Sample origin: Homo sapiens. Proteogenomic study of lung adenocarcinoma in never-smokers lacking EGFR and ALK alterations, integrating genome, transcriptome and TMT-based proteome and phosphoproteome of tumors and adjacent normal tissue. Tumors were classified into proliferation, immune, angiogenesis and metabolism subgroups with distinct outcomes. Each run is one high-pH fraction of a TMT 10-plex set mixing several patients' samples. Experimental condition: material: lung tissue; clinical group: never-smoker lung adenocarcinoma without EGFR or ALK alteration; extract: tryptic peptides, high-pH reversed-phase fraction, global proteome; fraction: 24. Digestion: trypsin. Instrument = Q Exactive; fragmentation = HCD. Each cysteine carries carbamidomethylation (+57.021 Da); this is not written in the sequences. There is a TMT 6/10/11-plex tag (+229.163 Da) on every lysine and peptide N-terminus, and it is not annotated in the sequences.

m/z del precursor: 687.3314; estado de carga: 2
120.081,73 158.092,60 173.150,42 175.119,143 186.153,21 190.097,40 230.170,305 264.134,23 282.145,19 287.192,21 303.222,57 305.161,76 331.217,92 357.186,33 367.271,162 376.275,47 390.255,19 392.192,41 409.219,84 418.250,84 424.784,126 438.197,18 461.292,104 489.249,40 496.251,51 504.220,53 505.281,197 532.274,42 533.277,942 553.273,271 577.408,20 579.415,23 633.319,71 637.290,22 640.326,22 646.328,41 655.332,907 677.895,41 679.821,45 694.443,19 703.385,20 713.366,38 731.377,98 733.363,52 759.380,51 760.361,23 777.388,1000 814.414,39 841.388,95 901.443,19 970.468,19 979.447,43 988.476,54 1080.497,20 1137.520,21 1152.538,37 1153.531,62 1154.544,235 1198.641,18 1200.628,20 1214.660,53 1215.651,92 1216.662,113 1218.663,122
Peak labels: 175.119 y1 +R, 409.219 y3 +SF, 496.251 y4 +S, 841.388 y7 +PTM(+15.99), 331.217 b1 +T, 418.250 b2 +S, 533.277 b3 +D, 731.377 b5 +PT, 158.092 y1-NH3, 305.161 y2-NH3, 392.192 y3-NH3, 777.388 y7-CH4SO, 979.447 y9-CH4SO, 713.366 b5-H2O, 814.414 b6-CH4SO, 901.443 b7-CH4SO, 988.476 b8-CH4SO, 303.222 a1, 390.255 a2, 505.281 a3, 703.385 a5, 655.332 p-CH4SO++, 120.081 imm(F), 230.170 tag ion
Peptide candidates:
* TSDPTM(+15.99)SSFR | 99%
PTMs: oxidation on M6 | Elemental formula: C54[13C]4H93N14[15N]O21S | Calculated mass: 1372.6496 Da | Mass error: -1.0 ppm | Share of listed intensity explained: 66% | Bonds covered: 7 of 9 | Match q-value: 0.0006 | Protein match: Collagen alpha-1(XII) chain (COL12A1, Q99715) | Neutral mass: 1372.648 Da